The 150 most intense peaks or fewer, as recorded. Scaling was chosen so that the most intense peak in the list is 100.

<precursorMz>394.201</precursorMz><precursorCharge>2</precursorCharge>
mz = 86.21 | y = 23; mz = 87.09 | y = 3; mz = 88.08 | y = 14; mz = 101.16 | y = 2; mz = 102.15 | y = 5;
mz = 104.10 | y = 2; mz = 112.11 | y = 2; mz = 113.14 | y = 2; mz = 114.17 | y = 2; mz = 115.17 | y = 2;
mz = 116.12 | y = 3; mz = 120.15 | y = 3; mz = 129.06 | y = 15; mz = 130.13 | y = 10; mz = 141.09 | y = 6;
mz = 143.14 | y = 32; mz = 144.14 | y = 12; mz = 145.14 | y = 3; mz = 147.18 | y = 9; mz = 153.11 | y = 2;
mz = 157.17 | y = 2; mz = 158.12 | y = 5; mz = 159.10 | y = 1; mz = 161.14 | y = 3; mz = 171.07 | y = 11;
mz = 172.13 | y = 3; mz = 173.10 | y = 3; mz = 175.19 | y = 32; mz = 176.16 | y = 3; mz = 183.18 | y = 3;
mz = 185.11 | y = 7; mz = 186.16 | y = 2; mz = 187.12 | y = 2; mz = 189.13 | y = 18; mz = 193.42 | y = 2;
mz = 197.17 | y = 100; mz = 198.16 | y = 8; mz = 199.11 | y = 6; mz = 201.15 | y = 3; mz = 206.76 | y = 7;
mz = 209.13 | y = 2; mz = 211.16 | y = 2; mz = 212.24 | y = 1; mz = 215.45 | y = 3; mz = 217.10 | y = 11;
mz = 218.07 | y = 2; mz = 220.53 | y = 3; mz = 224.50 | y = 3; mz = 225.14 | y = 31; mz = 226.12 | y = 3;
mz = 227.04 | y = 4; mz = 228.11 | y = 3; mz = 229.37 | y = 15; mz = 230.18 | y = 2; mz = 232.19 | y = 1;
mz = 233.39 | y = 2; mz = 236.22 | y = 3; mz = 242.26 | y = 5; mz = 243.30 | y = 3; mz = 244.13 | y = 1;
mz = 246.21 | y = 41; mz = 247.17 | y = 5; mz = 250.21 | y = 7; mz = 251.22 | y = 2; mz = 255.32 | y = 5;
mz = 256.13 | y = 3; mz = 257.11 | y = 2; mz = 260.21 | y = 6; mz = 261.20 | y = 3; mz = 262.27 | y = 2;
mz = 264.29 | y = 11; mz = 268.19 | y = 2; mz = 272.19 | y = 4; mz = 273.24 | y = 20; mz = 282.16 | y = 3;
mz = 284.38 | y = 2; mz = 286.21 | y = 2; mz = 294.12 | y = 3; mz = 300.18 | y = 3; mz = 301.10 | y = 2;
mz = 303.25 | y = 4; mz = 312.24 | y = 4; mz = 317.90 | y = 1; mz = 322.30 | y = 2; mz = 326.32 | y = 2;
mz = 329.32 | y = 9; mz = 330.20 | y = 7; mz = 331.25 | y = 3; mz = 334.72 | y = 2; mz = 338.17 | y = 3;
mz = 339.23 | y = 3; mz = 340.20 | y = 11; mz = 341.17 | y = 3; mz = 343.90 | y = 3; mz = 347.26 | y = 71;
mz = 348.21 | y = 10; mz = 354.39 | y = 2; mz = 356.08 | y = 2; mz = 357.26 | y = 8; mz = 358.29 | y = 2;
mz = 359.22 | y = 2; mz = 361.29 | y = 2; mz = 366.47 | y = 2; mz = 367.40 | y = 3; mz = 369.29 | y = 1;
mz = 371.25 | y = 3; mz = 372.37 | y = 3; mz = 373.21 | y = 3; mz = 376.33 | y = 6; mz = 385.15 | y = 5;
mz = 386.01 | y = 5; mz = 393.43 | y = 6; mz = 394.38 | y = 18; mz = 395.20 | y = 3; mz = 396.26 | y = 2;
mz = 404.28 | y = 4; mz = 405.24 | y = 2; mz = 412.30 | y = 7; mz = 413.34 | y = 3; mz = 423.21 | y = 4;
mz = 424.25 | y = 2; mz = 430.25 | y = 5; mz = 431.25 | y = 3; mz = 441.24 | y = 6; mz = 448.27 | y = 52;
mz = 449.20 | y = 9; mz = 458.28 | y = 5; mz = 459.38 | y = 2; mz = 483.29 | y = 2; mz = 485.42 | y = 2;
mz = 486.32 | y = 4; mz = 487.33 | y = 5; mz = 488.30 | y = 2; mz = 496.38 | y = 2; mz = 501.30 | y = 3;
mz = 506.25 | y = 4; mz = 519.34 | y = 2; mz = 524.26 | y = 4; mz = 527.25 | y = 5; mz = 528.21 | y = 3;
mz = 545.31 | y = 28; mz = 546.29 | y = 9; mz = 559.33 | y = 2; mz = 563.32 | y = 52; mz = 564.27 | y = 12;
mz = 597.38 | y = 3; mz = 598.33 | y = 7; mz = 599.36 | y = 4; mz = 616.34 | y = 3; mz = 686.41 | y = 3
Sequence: (pyro)-QLDTTAR (confident)
Bond coverage: 5 of 6
Measured neutral mass: 786.387 Da
Order not shown by the fragments: Q1-L2
What each peak is: 86.21 Imm-L/I, 175.19 y1+, 197.17 a2+, 225.14 b2+, 246.21 y2+, 312.24 a3+, 329.32 y3-H2O+, 340.20 b3+, 347.26 y3+, 423.21 b4-H2O+, 430.25 y4-H2O+, 441.24 b4+, 448.27 y4+, 449.20 y4+ 13C, 524.26 b5-H2O+, 545.31 y5-H2O+, 563.32 y5+, 564.27 y5+ 13C

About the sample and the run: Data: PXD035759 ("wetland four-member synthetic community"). Recorded for this sample: organism: Ruminiclostridium cellulolyticum + Desulfovibrio vulgaris + Methanospirillum hungatei + Methanosaeta concilii; strain: H10 + Hildenborough + JF-1 + GP6; material: cells (quad-culture cell pellet); medium: modified VM medium with 10 g/L cellulose. Proteolysis: trypsin. For these measurements the instrument was LTQ Orbitrap Elite and fragmentation was done by HCD. Expect fragment mass errors of up to 0.5 m/z.